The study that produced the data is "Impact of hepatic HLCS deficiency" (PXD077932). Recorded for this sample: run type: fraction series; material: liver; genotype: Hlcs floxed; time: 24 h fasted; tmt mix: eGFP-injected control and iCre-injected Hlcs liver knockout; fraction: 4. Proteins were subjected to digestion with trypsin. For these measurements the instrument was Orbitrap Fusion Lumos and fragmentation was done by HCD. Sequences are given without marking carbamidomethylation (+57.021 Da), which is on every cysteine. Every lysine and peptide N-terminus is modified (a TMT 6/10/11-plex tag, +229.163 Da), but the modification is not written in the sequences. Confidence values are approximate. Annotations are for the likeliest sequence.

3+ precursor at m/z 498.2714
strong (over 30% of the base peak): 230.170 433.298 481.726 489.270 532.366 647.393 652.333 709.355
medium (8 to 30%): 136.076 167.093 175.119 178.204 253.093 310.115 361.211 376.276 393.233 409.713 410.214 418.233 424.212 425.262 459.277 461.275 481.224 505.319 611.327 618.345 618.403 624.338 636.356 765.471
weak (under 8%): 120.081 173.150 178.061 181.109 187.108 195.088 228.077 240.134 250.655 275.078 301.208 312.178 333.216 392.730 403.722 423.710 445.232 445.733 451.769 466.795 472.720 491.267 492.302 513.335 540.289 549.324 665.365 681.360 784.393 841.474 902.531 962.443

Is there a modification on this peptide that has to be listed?
No, none to report.

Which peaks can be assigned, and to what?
[(709.36, "b5"), (433.30, "y2"), (489.27, "b3"), (647.39, "y4"), (532.37, "y3"), (652.33, "b4"), (230.17, "tag ion"), (376.28, "y1"), (624.34, "a4"), (461.28, "a3"), (481.22, "b7²⁺"), (418.23, "b2"), (136.08, "imm Y"), (253.09, "int. HD"), (361.21, "b1"), (167.09, "int. GH-CO"), (310.12, "int. GHD"), (195.09, "int. GH"), (681.36, "a5"), (423.71, "b6²⁺"), (333.22, "a1"), (392.73, "y5²⁺"), (841.47, "y6")]

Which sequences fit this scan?
MGAYGHDVGK (99%)
Likely interfering peptide: YVGSM[+15.9949]VADIHR (3+, m/z 498.26): y1 175.12, y2 312.18, y3 425.26, b2 492.30, y4 540.29, b3 549.32, y5 611.33, b4 636.36